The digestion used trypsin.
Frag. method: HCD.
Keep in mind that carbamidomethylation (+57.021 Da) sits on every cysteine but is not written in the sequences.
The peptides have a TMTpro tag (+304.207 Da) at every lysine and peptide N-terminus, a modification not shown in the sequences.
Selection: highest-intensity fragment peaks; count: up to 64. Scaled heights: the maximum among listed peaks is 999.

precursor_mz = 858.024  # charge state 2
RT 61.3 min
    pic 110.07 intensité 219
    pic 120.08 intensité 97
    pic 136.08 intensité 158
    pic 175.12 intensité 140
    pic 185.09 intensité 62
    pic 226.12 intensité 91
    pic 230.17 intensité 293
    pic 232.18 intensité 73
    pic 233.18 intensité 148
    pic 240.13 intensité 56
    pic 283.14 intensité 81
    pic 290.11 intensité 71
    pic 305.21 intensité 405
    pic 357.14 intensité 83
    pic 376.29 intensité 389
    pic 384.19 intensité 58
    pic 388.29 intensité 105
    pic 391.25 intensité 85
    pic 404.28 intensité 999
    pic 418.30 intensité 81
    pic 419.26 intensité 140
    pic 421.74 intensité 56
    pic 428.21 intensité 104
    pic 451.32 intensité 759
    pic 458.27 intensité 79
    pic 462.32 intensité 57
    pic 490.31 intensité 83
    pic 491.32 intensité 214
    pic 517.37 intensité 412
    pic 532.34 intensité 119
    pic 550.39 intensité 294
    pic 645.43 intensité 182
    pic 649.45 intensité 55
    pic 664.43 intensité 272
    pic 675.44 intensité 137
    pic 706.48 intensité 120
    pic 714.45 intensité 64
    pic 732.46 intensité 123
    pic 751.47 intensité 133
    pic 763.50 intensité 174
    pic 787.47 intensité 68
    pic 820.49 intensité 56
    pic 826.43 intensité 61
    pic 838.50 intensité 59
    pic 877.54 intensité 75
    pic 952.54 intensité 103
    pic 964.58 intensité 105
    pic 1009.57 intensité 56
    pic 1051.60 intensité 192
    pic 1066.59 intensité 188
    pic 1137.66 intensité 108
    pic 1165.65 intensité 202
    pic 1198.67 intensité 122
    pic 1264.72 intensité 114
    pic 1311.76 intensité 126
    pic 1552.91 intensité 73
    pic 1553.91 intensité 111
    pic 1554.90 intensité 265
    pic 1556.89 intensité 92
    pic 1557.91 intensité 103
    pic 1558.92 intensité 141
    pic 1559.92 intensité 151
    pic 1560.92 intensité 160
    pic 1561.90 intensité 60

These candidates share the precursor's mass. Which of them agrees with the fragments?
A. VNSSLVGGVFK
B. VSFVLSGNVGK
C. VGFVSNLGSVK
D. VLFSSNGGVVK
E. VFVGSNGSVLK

Which one? D, VLFSSNGGVVK. The matched b and y ions number 4 for A, 5 for B, 6 for C, 20 for D and 4 for E.

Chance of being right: 99%
Identified fragments:
* 451.32 = y1
* 550.39 = y2
* 649.45 = y3
* 706.48 = y4
* 763.50 = y5
* 877.54 = y6
* 964.58 = y7
* 1051.60 = y8
* 1198.67 = y9
* 1311.76 = y10
* 404.28 = b1
* 517.37 = b2
* 664.43 = b3
* 751.47 = b4
* 838.50 = b5
* 952.54 = b6
* 1009.57 = b7
* 1066.59 = b8
* 1165.65 = b9
* 1264.72 = b10
* 820.49 = b5-18
* 376.29 = a1
* 1137.66 = a9
* 120.08 = immonium F
* 305.21 = cleaved tag